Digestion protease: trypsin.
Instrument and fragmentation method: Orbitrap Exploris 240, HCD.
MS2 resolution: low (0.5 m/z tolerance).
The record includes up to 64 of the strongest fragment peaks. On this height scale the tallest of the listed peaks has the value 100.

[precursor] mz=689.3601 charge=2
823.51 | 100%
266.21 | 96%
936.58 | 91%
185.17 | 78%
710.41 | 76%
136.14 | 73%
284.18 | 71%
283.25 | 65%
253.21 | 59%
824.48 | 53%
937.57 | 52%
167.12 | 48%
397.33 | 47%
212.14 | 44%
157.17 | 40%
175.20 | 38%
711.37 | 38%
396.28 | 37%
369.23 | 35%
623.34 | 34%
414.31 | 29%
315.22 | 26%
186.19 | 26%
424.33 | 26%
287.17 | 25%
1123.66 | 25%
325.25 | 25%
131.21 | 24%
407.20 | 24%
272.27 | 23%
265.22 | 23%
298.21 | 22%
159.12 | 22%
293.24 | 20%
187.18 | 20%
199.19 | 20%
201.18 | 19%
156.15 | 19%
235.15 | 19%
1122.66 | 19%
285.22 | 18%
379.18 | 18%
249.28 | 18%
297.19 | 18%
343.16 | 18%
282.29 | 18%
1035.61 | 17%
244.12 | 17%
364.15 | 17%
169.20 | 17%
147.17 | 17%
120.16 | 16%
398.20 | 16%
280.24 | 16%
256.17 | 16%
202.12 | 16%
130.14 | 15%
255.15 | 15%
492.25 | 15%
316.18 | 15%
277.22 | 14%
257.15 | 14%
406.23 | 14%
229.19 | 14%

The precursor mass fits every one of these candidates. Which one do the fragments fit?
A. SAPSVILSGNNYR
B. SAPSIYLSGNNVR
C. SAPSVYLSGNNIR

Answer: A

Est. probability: 99%
Peak assignments:
y7+ 823.51
y8+ 936.58
y6+ 710.41
Y immonium 136.14
y7+ M+1 824.48
y8+ M+1 937.57
y1-H2O+ 157.17
y1+ 175.20
y6+ M+1 711.37
y5+ 623.34
a5+ 414.31
a4+ 315.22
b5-H2O+ 424.33
b4-H2O+ 325.25
a2+ 131.21
b2+ 159.12
y10+ 1122.66
b4+ 343.16
y9+ 1035.61
b3+ 256.17